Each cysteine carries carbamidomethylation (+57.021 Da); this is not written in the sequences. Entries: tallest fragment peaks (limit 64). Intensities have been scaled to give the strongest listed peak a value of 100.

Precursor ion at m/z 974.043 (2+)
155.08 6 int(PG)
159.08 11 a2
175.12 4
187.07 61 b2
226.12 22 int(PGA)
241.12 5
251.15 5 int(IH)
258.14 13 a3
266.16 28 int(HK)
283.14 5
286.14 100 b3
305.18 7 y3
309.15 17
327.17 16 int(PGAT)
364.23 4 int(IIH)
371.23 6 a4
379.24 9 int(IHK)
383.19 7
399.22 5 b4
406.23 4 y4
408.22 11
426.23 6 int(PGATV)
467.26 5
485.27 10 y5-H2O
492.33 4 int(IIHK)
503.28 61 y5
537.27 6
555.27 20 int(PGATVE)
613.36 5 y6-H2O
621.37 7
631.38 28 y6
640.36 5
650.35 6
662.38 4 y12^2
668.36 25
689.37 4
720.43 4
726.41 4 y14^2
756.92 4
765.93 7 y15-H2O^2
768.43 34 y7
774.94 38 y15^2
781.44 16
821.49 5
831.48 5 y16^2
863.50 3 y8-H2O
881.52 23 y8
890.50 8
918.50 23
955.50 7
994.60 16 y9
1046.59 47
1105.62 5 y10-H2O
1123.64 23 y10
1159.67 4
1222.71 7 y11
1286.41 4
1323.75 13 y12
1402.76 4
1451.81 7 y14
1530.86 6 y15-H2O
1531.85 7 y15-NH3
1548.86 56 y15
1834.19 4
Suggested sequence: GEVLPGATVEIIHKPTGTK - 0.99
Modified residues: none | Monoisotopic mass: 1946.0837 Da | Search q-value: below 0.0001 | From protein: TonB-dependent transporter Oar-like beta-barrel domain-containing protein (Fjoh_3841, A5FD66) | Position in protein: 34-52 | Observed mass: 1946.071 Da | Order not shown by the fragments: G1-E2, G6-A7, G17-K19

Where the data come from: Organism of origin: Flavobacterium johnsoniae UW101. Experimental condition: strain: UW101; material: soluble fraction; extract: SDS-PAGE gel bands, trypsin digest. The peptides come from proteins digested with trypsin. Tandem mass spectra were obtained on Orbitrap Fusion Lumos.